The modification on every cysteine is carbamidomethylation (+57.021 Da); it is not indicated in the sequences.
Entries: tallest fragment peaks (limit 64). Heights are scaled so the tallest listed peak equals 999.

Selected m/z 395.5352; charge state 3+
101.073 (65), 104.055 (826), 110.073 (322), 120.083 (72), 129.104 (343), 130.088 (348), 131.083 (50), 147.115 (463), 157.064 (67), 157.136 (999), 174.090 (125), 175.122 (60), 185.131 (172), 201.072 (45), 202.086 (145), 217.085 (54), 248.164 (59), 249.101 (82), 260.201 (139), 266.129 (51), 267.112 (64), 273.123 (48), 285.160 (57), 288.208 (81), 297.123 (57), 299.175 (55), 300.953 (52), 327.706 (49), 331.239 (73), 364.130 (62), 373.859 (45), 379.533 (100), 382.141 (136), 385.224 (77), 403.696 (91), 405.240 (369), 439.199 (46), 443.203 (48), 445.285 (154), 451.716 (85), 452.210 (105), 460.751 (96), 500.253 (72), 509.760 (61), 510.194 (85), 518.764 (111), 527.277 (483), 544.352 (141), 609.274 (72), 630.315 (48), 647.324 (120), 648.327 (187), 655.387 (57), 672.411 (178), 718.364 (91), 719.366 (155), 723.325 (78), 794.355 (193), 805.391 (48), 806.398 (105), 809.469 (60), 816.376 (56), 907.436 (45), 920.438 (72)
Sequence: MDEHQVNALK
Posterior probability: 99%
Elemental formula: C49H81N15O17S
Calculated mass: 1183.5656 Da
Bond coverage: 8 of 9
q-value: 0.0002
Observed mass: 1183.584 Da
Residues the ladder does not order: D2-E3
Matched peaks: immonium Q = 101.073, immonium M = 104.055, immonium H = 110.073, y1-H2O = 129.104, y1-NH3 = 130.088, y1 = 147.115, internal AL-CO = 157.136, internal AL = 185.131, internal EH-H2O = 249.101, y2 = 260.201, internal HQ = 266.129, internal EH = 267.112, internal VNA = 285.160, internal NAL = 299.175, y3 = 331.239, internal DEH-H2O = 364.130, internal DEH = 382.141, y7^2+ = 405.240, y4 = 445.285, y9-NH3^2+ = 518.764, y9^2+ = 527.277, y5 = 544.352, y6-NH3 = 655.387, y6 = 672.411, y7 = 809.469

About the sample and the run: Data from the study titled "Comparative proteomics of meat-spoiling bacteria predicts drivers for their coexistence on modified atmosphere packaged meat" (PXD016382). The sample: material: bacterial cells; medium: meat simulation medium; time: exponential growth phase. Enzyme used for proteolysis: trypsin. The instrument in this experiment was Q Exactive HF-X; ions were fragmented by HCD.